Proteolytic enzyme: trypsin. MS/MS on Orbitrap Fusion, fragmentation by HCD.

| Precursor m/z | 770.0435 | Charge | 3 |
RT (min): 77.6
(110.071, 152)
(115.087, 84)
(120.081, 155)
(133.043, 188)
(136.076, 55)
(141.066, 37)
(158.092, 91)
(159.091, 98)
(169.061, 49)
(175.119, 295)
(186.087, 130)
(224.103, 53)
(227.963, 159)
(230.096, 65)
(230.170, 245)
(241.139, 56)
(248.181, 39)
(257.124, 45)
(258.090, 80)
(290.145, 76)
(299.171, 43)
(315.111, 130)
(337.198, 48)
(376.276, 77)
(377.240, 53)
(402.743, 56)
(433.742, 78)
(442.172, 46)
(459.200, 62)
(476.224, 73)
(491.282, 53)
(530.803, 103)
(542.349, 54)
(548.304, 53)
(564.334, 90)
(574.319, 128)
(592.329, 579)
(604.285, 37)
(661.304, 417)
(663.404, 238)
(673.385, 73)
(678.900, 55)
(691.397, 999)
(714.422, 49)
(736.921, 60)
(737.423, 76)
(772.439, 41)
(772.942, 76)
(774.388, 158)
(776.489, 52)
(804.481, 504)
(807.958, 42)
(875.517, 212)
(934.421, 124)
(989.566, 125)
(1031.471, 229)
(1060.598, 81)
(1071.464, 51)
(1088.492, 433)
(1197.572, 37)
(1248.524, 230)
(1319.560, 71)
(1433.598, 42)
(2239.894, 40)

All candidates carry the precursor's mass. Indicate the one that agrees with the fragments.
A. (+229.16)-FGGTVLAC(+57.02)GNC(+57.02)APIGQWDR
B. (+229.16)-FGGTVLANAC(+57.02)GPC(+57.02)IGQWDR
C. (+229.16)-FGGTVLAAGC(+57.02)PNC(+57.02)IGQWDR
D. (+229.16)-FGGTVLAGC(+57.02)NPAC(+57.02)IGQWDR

Answer: B

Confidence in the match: 0.99
Fragment matches: 120.08: imm(F); 133.04: imm(C(cam)); 158.09: y_1-NH3; 159.09: imm(W); 175.12: y_1; 186.09: int AN; 230.10: int PC(+57.02)-CO; 230.17: cleaved tag; 257.12: int ANA; 258.09: int PC(+57.02); 290.15: y_2; 299.17: int LAN; 315.11: int C(+57.02)GP; 377.24: b_1; 459.20: y_3-NH3; 476.22: y_3; 491.28: b_3; 564.33: a_4; 574.32: b_4-H2O; 592.33: b_4; 604.29: y_4; 661.30: y_5; 663.40: a_5; 673.39: b_5-H2O; 691.40: b_5; 774.39: y_6; 776.49: a_6; 804.48: b_6; 875.52: b_7; 934.42: y_7; 989.57: b_8; 1031.47: y_8; 1060.60: b_9; 1071.46: y_9-NH3; 1088.49: y_9; 1248.52: y_10; 1319.56: y_11; 1433.60: y_12